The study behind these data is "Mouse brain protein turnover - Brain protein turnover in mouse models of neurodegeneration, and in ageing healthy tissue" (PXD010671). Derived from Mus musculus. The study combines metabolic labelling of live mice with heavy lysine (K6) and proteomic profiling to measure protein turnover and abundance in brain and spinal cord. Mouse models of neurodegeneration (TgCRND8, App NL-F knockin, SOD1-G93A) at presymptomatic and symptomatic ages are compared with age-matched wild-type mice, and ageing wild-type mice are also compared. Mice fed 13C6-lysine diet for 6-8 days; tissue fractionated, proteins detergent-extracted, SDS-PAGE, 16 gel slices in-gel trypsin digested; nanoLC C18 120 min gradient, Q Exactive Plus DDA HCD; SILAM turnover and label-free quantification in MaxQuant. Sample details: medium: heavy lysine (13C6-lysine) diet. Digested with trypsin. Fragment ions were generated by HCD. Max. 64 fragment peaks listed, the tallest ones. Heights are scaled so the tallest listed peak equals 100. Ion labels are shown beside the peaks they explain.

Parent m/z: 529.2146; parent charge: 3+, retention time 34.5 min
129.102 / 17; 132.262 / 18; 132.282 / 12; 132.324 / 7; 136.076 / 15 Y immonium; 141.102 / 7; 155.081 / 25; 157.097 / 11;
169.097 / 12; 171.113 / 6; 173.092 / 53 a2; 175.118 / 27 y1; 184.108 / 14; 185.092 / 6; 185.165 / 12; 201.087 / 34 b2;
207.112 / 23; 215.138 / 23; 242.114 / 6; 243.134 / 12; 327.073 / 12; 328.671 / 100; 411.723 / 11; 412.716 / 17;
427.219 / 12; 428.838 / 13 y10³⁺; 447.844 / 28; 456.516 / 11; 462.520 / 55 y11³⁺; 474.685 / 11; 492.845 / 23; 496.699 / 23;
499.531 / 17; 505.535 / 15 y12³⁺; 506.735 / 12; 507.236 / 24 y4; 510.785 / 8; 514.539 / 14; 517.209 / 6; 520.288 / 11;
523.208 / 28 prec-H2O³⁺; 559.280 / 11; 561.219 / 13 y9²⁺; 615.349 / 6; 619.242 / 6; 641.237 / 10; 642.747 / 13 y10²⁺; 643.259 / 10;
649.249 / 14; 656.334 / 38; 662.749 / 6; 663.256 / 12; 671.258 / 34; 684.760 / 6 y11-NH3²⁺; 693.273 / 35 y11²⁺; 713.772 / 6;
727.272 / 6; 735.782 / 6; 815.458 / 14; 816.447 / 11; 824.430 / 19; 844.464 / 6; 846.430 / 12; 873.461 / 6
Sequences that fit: {"AETYEGVYQC(cam)TAR and a calcium ion in place of two protons (+37.947 Da), position not fixed by the fragments": "unlikely"}